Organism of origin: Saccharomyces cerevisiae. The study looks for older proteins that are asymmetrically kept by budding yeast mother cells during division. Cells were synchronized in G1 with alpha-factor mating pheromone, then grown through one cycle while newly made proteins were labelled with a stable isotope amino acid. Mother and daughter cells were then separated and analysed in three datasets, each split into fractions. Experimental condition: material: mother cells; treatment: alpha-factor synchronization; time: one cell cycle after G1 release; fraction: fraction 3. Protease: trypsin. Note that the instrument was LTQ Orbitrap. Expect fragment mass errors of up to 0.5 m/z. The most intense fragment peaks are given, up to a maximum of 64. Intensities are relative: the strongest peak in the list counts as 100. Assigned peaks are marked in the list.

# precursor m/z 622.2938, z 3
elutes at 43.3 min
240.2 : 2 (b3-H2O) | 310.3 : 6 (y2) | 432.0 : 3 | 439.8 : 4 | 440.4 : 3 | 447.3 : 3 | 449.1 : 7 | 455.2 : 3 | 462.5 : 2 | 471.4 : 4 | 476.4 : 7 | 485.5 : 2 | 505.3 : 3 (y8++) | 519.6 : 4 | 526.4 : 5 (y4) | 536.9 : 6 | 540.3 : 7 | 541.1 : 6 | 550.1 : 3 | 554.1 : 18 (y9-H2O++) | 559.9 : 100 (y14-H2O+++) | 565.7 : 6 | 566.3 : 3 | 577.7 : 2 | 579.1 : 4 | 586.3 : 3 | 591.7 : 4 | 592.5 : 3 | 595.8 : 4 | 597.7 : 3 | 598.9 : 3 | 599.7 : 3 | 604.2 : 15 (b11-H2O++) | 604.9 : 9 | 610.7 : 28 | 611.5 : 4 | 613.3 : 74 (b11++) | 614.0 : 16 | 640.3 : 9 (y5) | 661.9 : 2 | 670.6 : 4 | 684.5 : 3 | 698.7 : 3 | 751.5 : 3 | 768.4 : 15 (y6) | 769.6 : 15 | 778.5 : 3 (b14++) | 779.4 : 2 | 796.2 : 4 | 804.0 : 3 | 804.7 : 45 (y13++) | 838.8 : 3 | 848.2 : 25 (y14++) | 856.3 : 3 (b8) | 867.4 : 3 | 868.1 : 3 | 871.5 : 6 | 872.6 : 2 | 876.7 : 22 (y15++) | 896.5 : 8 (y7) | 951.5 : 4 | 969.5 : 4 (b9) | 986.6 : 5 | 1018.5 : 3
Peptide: LGSPDRDDIQQNSEYK, 99%
Modifications: none
Error: -0.2 ppm
Explained intensity: 61%
Bond coverage: 9 of 15
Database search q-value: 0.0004
From protein: Elongator complex protein 4 (ELP4, Q02884)
Residues: 220-235
Taxon: Saccharomyces cerevisiae
Observed mass: 1863.860 Da
Order taken from the database: P4-D8, S13-E14, Y15-K16